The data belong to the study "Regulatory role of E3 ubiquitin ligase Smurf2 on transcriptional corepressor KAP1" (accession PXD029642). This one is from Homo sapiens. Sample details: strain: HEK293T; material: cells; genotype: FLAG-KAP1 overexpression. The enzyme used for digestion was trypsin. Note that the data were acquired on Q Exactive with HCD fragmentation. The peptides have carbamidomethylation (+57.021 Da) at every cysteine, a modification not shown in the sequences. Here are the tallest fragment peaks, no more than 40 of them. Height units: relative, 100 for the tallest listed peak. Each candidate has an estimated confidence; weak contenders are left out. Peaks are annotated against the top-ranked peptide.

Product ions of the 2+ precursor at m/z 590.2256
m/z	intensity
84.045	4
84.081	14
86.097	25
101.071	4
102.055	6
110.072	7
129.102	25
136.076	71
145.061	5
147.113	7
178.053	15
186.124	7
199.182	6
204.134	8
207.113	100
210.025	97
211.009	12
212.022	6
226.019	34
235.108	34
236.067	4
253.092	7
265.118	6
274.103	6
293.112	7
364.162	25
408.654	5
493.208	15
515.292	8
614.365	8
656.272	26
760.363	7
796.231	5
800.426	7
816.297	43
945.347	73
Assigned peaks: y1 at 147.11, y2 at 204.13, y3 at 364.16, y4 at 493.21, y5 at 656.27, y6 2+ at 408.65, y7 at 945.35, b2 at 235.11, y1-H2O at 129.10, y2-H2O at 186.12, a2 at 207.11, int. YE-CO at 265.12, int. YE at 293.11, Imm-E-H2O at 84.05, Imm-K-NH3 at 84.08, Imm-E at 102.06, Imm-Y at 136.08
Proposed peptide: AYECYECGK
Est. probability: 0.99
Competing matches: none in contention
Mods: only the fixed ones | Mass error: -0.5 ppm | Bonds covered: 7 of 8 | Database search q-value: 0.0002 | Protein's organism: Homo sapiens | Precursor neutral mass: 1178.437 Da